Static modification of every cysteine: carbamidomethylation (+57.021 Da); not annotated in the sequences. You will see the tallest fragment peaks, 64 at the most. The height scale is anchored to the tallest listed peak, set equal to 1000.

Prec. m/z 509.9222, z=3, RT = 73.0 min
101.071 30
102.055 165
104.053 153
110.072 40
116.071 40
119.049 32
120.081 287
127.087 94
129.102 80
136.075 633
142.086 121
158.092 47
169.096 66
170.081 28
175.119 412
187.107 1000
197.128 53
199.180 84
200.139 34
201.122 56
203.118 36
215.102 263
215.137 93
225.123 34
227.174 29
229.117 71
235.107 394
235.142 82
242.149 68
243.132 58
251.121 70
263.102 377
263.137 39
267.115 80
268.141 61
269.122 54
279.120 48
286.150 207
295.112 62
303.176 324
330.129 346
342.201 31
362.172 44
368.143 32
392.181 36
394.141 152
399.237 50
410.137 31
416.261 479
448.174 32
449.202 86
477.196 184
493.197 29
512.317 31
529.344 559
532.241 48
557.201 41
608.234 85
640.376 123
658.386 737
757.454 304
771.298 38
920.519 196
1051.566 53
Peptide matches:
  DVDFMYVELIQR: almost certain
Calculated mass: 1526.7439 Da; Error: +0.6 ppm; Share of listed intensity explained: 89%; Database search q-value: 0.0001; Protein match: DNA-dependent protein kinase catalytic subunit (PRKDC, P78527); Measured neutral mass: 1526.745 Da; Order taken from the database: D1-V2
Annotation: 175.119 (y1); 303.176 (y2); 416.261 (y3); 529.344 (y4); 658.386 (y5); 757.454 (y6); 920.519 (y7); 1051.566 (y8); 215.102 (b2); 330.129 (b3); 477.196 (b4); 608.234 (b5); 771.298 (b6); 158.092 (y1-NH3); 286.150 (y2-NH3); 399.237 (y3-NH3); 512.317 (y4-NH3); 640.376 (y5-H2O); 187.107 (a2); 449.202 (a4); 199.180 (internal LI-CO); 201.122 (internal VE-CO); 215.137 (internal EL-CO); 225.123 (internal EL-H2O); 227.174 (internal LI); 229.117 (internal VE); 235.107 (internal DF-CO); 235.142 (internal YV-CO); 242.149 (internal IQ); 243.132 (internal EL); 263.102 (internal DF); 263.137 (internal YV); 267.115 (internal MY-CO); 295.112 (internal MY); 342.201 (internal VEL); 362.172 (internal VDF); 392.181 (internal YVE); 394.141 (internal DFM); 557.201 (internal DFMY); 101.071 (Q immonium); 102.055 (E immonium); 104.053 (M immonium); 120.081 (F immonium); 136.075 (Y immonium)

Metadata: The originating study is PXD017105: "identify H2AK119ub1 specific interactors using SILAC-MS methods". Sample origin: Homo sapiens. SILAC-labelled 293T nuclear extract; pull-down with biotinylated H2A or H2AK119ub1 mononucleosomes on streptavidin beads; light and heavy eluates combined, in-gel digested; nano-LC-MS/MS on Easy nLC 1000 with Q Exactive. Conditions of this sample: strain: HEK293T; material: nuclear extract pull-down; extract: mononucleosome pull-down, in-gel digest; bait: H2AK119ub1 mononucleosome and unmodified H2A mononucleosome mixed. Proteolysis: trypsin. The peptide ions were fragmented by HCD; the mass spectrometer was Q Exactive.